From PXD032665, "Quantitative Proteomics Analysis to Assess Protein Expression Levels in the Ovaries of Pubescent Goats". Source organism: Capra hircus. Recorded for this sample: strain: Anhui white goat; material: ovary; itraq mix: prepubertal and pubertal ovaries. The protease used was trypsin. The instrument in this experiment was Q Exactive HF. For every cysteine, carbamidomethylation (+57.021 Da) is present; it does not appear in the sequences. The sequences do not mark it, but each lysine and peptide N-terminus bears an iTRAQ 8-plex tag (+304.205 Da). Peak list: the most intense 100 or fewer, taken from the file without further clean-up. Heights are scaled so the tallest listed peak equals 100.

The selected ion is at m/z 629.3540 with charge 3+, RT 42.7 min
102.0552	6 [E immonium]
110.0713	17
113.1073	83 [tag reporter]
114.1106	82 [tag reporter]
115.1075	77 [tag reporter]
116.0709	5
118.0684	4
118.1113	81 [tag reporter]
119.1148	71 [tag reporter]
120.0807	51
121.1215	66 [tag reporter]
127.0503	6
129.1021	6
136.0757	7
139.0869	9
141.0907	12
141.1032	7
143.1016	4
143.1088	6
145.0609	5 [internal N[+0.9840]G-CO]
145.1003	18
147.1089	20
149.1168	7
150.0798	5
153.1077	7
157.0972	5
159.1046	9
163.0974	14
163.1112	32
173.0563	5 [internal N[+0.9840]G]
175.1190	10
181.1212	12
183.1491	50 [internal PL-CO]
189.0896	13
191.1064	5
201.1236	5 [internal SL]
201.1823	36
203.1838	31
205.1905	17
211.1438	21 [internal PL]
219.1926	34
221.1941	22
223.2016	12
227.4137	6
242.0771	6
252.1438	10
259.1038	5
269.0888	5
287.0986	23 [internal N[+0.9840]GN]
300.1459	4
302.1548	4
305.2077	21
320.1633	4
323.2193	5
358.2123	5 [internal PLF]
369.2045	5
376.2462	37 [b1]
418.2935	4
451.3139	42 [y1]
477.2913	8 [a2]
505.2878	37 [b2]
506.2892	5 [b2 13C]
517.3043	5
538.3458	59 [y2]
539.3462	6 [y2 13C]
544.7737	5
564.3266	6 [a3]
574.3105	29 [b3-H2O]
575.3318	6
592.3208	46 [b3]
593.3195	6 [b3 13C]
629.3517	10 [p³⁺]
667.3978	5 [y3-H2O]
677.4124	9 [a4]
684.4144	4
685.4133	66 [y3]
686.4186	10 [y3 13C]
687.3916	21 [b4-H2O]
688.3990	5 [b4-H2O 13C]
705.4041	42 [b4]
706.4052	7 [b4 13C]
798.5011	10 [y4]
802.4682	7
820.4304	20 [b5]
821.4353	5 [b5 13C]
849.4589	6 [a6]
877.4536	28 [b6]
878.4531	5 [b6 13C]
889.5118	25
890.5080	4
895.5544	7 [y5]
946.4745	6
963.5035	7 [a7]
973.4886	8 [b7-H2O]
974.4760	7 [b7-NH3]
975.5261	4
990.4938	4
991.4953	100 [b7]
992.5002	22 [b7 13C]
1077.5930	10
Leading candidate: AESLN[+0.9840]GNPLFSK [99%]
Modifications: deamidation on N5; Theoretical neutral mass: 1885.0407 Da; Backbone bonds with an ion: 11 of 11; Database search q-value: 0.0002; Precursor neutral mass: 1885.040 Da; Stretches of unproven order: none